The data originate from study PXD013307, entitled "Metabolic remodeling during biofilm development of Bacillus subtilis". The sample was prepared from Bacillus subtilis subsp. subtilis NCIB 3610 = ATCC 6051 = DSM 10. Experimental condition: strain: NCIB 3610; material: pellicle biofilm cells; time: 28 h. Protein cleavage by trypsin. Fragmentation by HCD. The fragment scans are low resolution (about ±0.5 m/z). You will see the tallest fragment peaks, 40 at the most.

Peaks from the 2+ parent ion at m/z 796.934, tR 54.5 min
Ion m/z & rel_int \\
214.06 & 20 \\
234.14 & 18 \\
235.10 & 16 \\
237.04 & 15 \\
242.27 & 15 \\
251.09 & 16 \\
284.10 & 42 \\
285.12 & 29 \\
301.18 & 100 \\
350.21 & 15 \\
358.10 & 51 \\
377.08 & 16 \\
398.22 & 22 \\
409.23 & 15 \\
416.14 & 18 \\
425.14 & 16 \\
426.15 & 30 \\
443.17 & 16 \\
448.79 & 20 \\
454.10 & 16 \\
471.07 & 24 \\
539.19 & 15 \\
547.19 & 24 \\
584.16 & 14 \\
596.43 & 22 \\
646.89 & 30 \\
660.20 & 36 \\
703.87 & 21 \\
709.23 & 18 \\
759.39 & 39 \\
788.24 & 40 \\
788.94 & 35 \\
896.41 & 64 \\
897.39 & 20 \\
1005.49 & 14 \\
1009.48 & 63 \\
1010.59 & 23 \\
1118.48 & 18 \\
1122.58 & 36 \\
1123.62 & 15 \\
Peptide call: WNGLIIHVLMDGPK, probability 99%
Modified residues: none
Formula: C74H117N19O18S
Theoretical neutral mass: 1591.8545 Da
Explained intensity: 68%
Backbone bonds with an ion: 10 of 13
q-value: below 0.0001
Species: Bacillus subtilis
Precursor neutral mass: 1591.853 Da
Fragment annotation:
ion	m/z
y3	301.18
y8	896.41
y9	1009.48
b3	358.10
b2-17	284.10
precursor-18(2+)	788.24
y7	759.39
y6	660.20
y10	1122.58
y12(2+) or b11(2+)	646.89
b4	471.07
y5	547.19
y9 iso1	1010.59
y4-18	398.22
y13(2+)	703.87
y8(2+)	448.79
y8 iso1	897.39
y4	416.14
a4	443.17
b4-17	454.10
y10 iso1	1123.62
b5	584.16